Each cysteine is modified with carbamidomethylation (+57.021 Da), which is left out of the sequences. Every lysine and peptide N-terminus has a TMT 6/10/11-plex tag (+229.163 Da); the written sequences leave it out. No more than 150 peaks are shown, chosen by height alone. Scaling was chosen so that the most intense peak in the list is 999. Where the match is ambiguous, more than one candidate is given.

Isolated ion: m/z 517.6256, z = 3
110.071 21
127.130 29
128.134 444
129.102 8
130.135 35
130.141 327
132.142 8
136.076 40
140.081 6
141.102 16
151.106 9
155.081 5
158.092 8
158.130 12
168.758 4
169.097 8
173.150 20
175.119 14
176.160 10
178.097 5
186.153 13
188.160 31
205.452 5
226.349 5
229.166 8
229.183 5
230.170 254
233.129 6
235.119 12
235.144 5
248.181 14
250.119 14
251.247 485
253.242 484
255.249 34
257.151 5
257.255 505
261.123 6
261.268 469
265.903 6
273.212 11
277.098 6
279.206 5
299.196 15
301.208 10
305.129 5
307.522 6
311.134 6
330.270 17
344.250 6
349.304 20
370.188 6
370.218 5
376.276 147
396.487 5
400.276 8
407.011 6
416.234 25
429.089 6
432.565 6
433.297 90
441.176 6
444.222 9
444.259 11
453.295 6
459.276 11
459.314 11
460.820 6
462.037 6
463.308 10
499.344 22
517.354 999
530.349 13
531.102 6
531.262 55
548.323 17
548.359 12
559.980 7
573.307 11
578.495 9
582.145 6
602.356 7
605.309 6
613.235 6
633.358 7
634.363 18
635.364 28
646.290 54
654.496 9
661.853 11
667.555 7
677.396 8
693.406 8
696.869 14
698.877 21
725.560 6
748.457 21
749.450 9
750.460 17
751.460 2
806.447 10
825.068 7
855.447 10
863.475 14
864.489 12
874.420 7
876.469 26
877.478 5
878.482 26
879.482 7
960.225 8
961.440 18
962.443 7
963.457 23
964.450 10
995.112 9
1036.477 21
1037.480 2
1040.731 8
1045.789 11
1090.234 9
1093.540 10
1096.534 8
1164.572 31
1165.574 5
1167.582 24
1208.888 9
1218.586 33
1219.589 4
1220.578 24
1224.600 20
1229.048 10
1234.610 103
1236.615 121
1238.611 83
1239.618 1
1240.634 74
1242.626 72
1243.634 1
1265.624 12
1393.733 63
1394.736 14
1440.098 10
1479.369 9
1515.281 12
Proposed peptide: ADDDKDGK - 90%
Modifications: only the fixed ones; Molecular formula: C57[13C]12H114N13[15N]3O23; Error: -0.4 ppm; Explained intensity: 24%; Bond coverage: 7 of 7; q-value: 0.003; Protein: Reticulocalbin-3 (MGAL_10B027368, A0A8B6F3F2); Position in protein: 286-293; Protein's organism: Mytilus galloprovincialis
Peak labels: 127.130 tag reporter, 128.134 tag reporter, 130.135 tag reporter, 130.141 tag reporter, 230.170 intact tag, 273.212 a1, 301.208 b1, 376.276 y1, 416.234 b2, 433.297 y2, 453.295 y4²⁺, 531.262 b3, 548.323 y3, 646.290 b4

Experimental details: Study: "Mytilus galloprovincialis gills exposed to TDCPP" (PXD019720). This one is from Mytilus galloprovincialis. Sample details: run type: fraction series; material: gills; mixed conditions: control, solvent control (acetone) and TDCPP 10 µg/L at 7 and 28 days; extract: high pH reversed-phase peptide fraction; fraction: fraction 2. Digestion protease: trypsin. Analysis was carried out on LTQ Orbitrap Elite.